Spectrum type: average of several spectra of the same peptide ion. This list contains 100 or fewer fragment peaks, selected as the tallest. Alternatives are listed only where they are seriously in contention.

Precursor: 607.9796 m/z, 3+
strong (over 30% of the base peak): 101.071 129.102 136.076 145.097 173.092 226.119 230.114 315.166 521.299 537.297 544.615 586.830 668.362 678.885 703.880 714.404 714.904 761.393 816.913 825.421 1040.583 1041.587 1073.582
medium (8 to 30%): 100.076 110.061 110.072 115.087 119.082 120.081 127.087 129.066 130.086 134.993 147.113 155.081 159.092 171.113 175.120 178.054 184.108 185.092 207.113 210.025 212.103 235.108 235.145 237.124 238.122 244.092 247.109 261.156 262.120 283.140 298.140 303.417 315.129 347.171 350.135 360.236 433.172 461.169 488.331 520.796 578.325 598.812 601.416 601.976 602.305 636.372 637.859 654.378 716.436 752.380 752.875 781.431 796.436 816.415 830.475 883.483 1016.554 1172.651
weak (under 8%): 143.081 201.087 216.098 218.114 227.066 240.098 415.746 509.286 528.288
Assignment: ATQDAYVGWNDIKGRK, probability 0.99
Calculated mass: 1820.9169 Da; Explained intensity: 54%; Cleavages seen: 13 of 15; Residues the ladder does not order: A1-T2, G14-R15
Interpreted peaks: 147.113 -> y1, 360.236 -> y3, 488.331 -> y4, 601.416 -> y5, 716.436 -> y6, 830.475 -> y7, 415.746 -> y7 2+, 1016.554 -> y8, 1073.582 -> y9, 537.297 -> y9 2+, 1172.651 -> y10, 586.830 -> y10 2+, 668.362 -> y11 2+, 703.880 -> y12 2+, 761.393 -> y13 2+, 825.421 -> y14 2+, 173.092 -> b2, 129.102 -> y1-H2O, 130.086 -> y1-NH3, 528.288 -> y9-H2O 2+, 752.380 -> y13-H2O 2+, 752.875 -> y13-NH3 2+, 816.415 -> y14-H2O 2+, 816.913 -> y14-NH3 2+, 155.081 -> b2-H2O, 283.140 -> b3-H2O, 145.097 -> a2, 601.976 -> precursor-H2O 3+, 602.305 -> precursor-NH3 3+, 207.113 -> internal AY-CO, 212.103 -> internal TQ-H2O, 216.098 -> internal QD-CO, 230.114 -> internal TQ, 235.108 -> internal AY, 244.092 -> internal QD, 315.129 -> internal QDA, 350.135 -> internal DAY, 101.071 -> immonium Q, 136.076 -> immonium Y, 159.092 -> immonium W

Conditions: The sample was prepared from Escherichia coli. Precursor fragmentation: HCD.